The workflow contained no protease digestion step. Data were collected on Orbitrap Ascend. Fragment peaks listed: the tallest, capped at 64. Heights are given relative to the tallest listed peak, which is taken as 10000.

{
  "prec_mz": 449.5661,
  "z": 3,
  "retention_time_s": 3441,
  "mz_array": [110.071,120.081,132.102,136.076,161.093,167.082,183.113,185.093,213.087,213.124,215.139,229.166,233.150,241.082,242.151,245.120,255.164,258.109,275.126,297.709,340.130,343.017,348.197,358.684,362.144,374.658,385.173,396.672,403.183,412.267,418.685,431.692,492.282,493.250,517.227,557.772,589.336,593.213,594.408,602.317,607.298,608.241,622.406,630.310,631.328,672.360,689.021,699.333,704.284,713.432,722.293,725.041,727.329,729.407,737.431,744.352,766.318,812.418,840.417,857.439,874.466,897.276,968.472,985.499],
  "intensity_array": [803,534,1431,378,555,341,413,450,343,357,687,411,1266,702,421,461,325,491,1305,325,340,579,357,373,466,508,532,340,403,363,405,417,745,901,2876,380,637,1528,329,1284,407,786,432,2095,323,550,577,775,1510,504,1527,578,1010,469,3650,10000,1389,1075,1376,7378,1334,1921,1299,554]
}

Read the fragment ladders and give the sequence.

The precursor has m/z 449.5661 and charge 3+, which gives a neutral mass of 1345.676 Da.

b ladder (N-terminus first), start = proton (1.007):
b2 275.126: +274.119 = a gap consistent with H + H
b3 403.183: +128.057 = Q
b4 517.227: +114.044 = N
b5 630.310: +113.083 = L/I
b6 744.352: +114.042 = N
b7 857.439: +113.087 = L/I
b8 985.499: +128.060 = Q
From the last b ion to the whole peptide (MH+ - H2O): 343.17 = a stretch of undetermined residues

That gives [gap 274.119]QNLNLQ[gap 343.17]; these steps do not settle the rest. Any L could be I.

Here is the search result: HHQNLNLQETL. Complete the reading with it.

The gap of 274.119 is HH, calculated 274.118.
The gap of 343.17 is ETL, calculated 343.174.
Whole peptide: calculated 1345.674 Da, measured 1345.676.

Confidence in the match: confident
Marked peaks:
immonium H	110.071
y1	132.102
y2-H2O	215.139
y2	233.150
int. LQ	242.151
int. QE	258.109
b2	275.126
b3-H2O	385.173
b3	403.183
b8(2+)	493.250
b4	517.227
b9(2+)	557.772
a5	602.317
b5	630.310
b6-NH3	727.329
b6	744.352
b7-NH3	840.417
b7	857.439
b8-NH3	968.472
b8	985.499